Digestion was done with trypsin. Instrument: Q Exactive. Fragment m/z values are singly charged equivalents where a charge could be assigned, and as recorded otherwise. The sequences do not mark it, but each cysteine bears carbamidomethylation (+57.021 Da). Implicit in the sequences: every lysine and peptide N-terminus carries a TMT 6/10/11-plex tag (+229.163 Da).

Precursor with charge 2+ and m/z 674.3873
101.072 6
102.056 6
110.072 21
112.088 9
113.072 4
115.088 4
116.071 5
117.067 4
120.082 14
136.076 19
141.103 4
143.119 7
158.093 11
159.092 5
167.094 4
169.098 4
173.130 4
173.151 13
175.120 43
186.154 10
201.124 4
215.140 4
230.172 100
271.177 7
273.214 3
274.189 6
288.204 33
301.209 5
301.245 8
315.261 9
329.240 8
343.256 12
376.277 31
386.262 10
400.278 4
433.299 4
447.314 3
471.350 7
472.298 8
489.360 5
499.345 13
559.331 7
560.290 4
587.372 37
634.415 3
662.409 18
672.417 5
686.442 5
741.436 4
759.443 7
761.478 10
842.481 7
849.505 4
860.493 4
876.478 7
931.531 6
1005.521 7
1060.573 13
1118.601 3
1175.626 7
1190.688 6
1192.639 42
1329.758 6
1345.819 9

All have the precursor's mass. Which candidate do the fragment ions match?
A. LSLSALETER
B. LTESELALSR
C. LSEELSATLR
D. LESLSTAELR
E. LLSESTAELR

The answer is D.

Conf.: 0.99
Annotation: 102.056 imm. E; 112.088 imm. R-NH3; 158.093 y1-NH3; 175.120 y1; 230.172 tag ion; 271.177 y2-NH3; 288.204 y2; 315.261 a1; 343.256 b1; 472.298 b2; 559.331 b3; 672.417 b4; 741.436 b5-H2O; 759.443 b5; 842.481 b6-H2O; 860.493 b6; 876.478 y8; 931.531 b7; 1005.521 y9; 1060.573 b8